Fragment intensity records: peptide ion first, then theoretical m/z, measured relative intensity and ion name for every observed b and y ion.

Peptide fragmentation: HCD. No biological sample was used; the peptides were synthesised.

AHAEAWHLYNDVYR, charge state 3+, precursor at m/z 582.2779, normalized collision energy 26
175.119 | 4 "y1"; 209.103 | 60 "b2"; 280.140 | 10 "b3"; 338.182 | 2 "y2"; 402.183 | 40 "b7++"; 409.183 | 3 "b4"; 415.196 | 1 "y6++"; 437.251 | 10 "y3";
458.725 | 18 "b8++"; 471.738 | 1 "y7++"; 480.220 | 4 "b5"; 540.257 | 17 "b9++"; 540.267 | 17 "y8++"; 552.278 | 5 "y4"; 597.278 | 2 "b10++"; 633.307 | 5 "y9++";
654.791 | 8 "b11++"; 666.321 | 17 "y5"; 668.825 | 10 "y10++"; 704.326 | 1 "b12++"; 733.347 | 14 "y11++"; 768.865 | 100 "y12++"; 785.857 | 1 "b13++"; 803.358 | 4 "b7";
829.384 | 39 "y6"; 837.395 | 2 "y13++"; 916.442 | 1 "b8"; 942.468 | 25 "y7"; 1079.506 | 6 "b9"; 1079.527 | 6 "y8"

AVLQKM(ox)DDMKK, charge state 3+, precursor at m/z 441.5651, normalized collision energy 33
147.113 | 100 "y1"; 171.113 | 63 "b2"; 203.628 | 7 "y3++"; 275.208 | 34 "y2"; 406.248 | 46 "y3"; 456.220 | 19 "y7++"; 520.249 | 17 "y8++"; 521.275 | 27 "y4";
576.791 | 73 "y9++"; 626.325 | 8 "y10++"; 636.302 | 23 "y5"; 783.338 | 39 "y6"; 911.432 | 60 "y7"; 1039.491 | 9 "y8"

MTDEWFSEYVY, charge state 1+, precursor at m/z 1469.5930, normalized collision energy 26
233.095 | 2 "b2"; 281.150 | 2 "y2"; 348.122 | 5 "b3"; 477.165 | 22 "b4"; 663.244 | 44 "b5"; 807.356 | 11 "y6"; 810.313 | 61 "b6"; 897.345 | 26 "b7";
993.435 | 6 "y7"; 1026.387 | 73 "b8"; 1189.451 | 100 "b9"; 1288.519 | 61 "b10"

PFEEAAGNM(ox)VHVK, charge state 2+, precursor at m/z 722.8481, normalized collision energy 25
147.113 | 12 "y1"; 245.128 | 59 "b2"; 246.181 | 22 "y2"; 374.171 | 53 "b3"; 383.240 | 25 "y3"; 503.214 | 46 "b4"; 574.251 | 46 "b5"; 600.261 | 57 "b11++";
600.788 | 44 "y11++"; 629.344 | 8 "y5"; 645.288 | 43 "b6"; 649.795 | 46 "b12++"; 674.322 | 41 "y12++"; 743.387 | 20 "y6"; 800.408 | 100 "y7"; 871.445 | 87 "y8";
942.483 | 39 "y9"; 1062.456 | 8 "b10"; 1071.525 | 56 "y10"; 1199.515 | 23 "b11"; 1200.568 | 67 "y11"; 1347.636 | 9 "y12"

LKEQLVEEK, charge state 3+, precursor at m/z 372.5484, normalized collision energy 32
147.113 | 100 "y1"; 242.186 | 36 "b2"; 250.147 | 4 "b4++"; 252.637 | 5 "y4++"; 276.155 | 93 "y2"; 306.689 | 2 "b5++"; 371.229 | 15 "b3"; 405.198 | 61 "y3";
485.266 | 2 "b8++"; 499.287 | 37 "b4"; 501.777 | 20 "y8++"; 504.266 | 92 "y4"; 612.372 | 12 "b5"; 617.350 | 17 "y5"; 745.409 | 7 "y6"; 874.452 | 13 "y7"

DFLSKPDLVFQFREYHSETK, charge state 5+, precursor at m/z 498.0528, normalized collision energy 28
147.113 | 15 "y1"; 248.160 | 20 "y2"; 263.103 | 36 "b2"; 382.682 | 15 "y6++"; 491.237 | 32 "y11+++"; 632.648 | 100 "y15+++"; 662.818 | 24 "y10++"; 675.346 | 13 "y16+++";
704.357 | 16 "y17+++"; 736.352 | 60 "y11++"; 785.886 | 21 "y12++"; 899.942 | 24 "y14++"; 948.468 | 27 "y15++"

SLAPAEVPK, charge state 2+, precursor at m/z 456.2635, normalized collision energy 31
147.113 | 5 "y1"; 201.123 | 100 "b2"; 244.166 | 46 "y2"; 272.160 | 16 "b3"; 320.687 | 75 "y6++"; 343.234 | 10 "y3"; 356.205 | 10 "y7++"; 369.213 | 12 "b4";
440.250 | 12 "b5"; 472.277 | 7 "y4"; 543.314 | 18 "y5"; 640.366 | 74 "y6"; 711.404 | 50 "y7"

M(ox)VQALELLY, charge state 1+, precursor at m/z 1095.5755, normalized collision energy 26
247.111 | 5 "b2"; 295.165 | 1 "y2"; 375.170 | 21 "b3"; 408.249 | 1 "y3"; 446.207 | 40 "b4"; 537.292 | 2 "y4"; 559.291 | 40 "b5"; 650.376 | 2 "y5";
688.333 | 77 "b6"; 721.413 | 1 "y6"; 801.417 | 100 "b7"; 849.472 | 3 "y7"; 914.502 | 50 "b8"

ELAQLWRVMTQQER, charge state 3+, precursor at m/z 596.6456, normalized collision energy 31
175.119 | 3 "y1"; 243.134 | 12 "b2"; 432.220 | 3 "y3"; 524.272 | 14 "y8++"; 560.279 | 7 "y4"; 617.311 | 62 "y9++"; 661.326 | 18 "y5"; 673.854 | 79 "y10++";
737.883 | 46 "y11++"; 773.401 | 100 "y12++"; 792.367 | 6 "y6"; 829.943 | 7 "y13++"

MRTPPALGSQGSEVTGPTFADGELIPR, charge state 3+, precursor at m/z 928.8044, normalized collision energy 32
175.119 | 56 "y1"; 272.172 | 71 "y2"; 288.149 | 13 "b2"; 384.215 | 6 "b7++"; 385.256 | 13 "y3"; 389.197 | 19 "b3"; 498.340 | 19 "y4"; 520.271 | 9 "b10++";
548.782 | 15 "b11++"; 583.302 | 9 "b5"; 608.322 | 26 "y11++"; 636.833 | 9 "y12++"; 654.339 | 39 "b6"; 656.819 | 16 "b13++"; 684.404 | 100 "y6"; 706.354 | 15 "b14++";
756.877 | 13 "b15++"; 767.423 | 50 "b7"; 785.388 | 9 "b16++"; 799.431 | 85 "y7"; 870.468 | 98 "y8"; 1017.536 | 52 "y9"; 1039.535 | 26 "b10"; 1096.557 | 16 "b11";
1118.584 | 24 "y10"; 1183.589 | 16 "b12"; 1198.608 | 13 "y24++"; 1215.637 | 69 "y11"; 1272.658 | 74 "y12"; 1312.631 | 46 "b13"; 1373.706 | 53 "y13"; 1411.700 | 20 "b14";
1472.774 | 11 "y14"; 1512.748 | 22 "b15"; 1569.769 | 22 "b16"

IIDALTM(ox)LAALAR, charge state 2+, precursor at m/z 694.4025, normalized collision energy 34
175.119 | 19 "y1"; 227.175 | 53 "b2"; 246.156 | 21 "y2"; 342.202 | 85 "b3"; 359.240 | 19 "y3"; 381.221 | 1 "y7++"; 413.239 | 65 "b4"; 430.277 | 39 "y4";
431.744 | 10 "y8++"; 488.286 | 3 "y9++"; 501.314 | 50 "y5"; 523.805 | 1 "y10++"; 526.324 | 5 "b5"; 614.398 | 42 "y6"; 627.371 | 3 "b6"; 761.434 | 36 "y7";
774.407 | 4 "b7"; 862.482 | 100 "y8"; 887.491 | 2 "b8"; 958.528 | 2 "b9"; 975.566 | 37 "y9"; 1029.565 | 2 "b10"; 1046.603 | 25 "y10"; 1161.630 | 95 "y11";
1274.714 | 6 "y12"